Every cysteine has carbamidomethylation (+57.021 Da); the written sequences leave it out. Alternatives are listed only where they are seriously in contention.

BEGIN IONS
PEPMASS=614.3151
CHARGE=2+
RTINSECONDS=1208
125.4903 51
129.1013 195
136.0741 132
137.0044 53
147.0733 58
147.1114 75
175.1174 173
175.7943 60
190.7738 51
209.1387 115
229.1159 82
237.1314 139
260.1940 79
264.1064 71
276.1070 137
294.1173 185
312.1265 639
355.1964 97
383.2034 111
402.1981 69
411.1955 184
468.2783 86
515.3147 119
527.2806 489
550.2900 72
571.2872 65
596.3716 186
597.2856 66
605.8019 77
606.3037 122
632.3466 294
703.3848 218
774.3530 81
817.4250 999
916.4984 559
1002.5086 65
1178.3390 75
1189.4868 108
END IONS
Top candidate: SSHVNAGGMVLR
Confidence in the match: 99%
PTMs: none | Mass error: -2.7 ppm | Explained intensity: 66% | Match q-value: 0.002 | Order not shown by the fragments: G7-L11
Assigned peaks: 147.0733 (a2), 175.1174 (y1), 209.1387 (HV-CO internal), 237.1314 (HV internal), 294.1173 (b3-H2O), 312.1265 (b3), 383.2034 (a4), 411.1955 (b4), 527.2806 (y10²⁺), 605.8019 (precursor-NH3²⁺), 632.3466 (y6), 703.3848 (y7), 817.4250 (y8), 916.4984 (y9)

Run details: The protease used was trypsin. Instrument: Orbitrap Exploris 480, HCD.